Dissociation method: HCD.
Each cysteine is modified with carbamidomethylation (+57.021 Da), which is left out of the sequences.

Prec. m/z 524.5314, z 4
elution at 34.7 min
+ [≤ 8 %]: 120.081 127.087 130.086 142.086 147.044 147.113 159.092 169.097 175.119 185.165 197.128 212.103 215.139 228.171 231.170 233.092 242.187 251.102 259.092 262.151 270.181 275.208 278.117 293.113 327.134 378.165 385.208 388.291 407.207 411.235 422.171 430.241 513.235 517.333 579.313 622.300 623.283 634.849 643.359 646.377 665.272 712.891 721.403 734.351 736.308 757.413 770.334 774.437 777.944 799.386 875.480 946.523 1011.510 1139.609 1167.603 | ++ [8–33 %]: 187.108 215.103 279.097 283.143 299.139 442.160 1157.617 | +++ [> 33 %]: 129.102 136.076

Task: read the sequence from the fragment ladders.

Precursor: m/z 524.5314; charge: 4+; neutral mass: 2094.096 Da.

y ions, from the C-terminus, starting at water plus a proton (19.018):
y1 147.113: +128.095 = K
y2 275.208: +128.095 = K
y3 388.291: +113.083 = L/I
y4 517.333: +129.042 = E
y5 646.377: +129.044 = E
y6 774.437: +128.060 = Q
y7 875.480: +101.043 = T
y8 946.523: +71.043 = A
y10 1157.617: +211.094 = a gap consistent with N + P
Final y -> MH+: 937.49 = a gap (residues unknown)

b ladder from the N-terminus, baseline proton = 1.007:
b2 327.134: +326.127 = a gap consistent with Y + Y
b3 442.160: +115.026 = D

Between the cleavages of b 442.160 and y 1157.617, by the precursor mass: 496.33 = a gap (residues unknown)

Result: [gap 326.127]D[gap 496.33][gap 211.094]ATQEELKK, incomplete where a mass is shown. L stands for leucine or isoleucine, which have the same mass.

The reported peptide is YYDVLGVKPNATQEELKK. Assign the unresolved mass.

YY weighs 326.127, for the gap of 326.127.
VLGVK weighs 496.337, for the gap of 496.33.
PN weighs 211.096, for the gap of 211.094.
The peptide's calculated mass is 2094.100 Da.

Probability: 99%
Peak labels:
  136.076 imm(Y)
  129.102 y1-H2O
  187.108 int(DV-CO)
  299.139 a2
  1157.617 y10
  279.097 int(YD)
  442.160 b3
  215.103 int(DV)
  643.359 y11++
  275.208 y2
  147.113 y1
  721.403 y13++
  646.377 y5
  388.291 y3
  251.102 int(YD-CO)
  378.165 int(YDV)
  777.944 y14++
  774.437 y6
  579.313 y10++
  875.480 y7
  517.333 y4
  130.086 y1-NH3
  327.134 b2
  212.103 int(PN)
  242.187 int(LK)
  946.523 y8
  1139.609 y10-H2O
  757.413 y6-NH3
  385.208 int(DVLG)
  411.235 int(KPNA)
  228.171 int(VK)
  270.181 int(VLG)
  712.891 y13-NH3++
  259.092 int(EE)
  634.849 y11-NH3++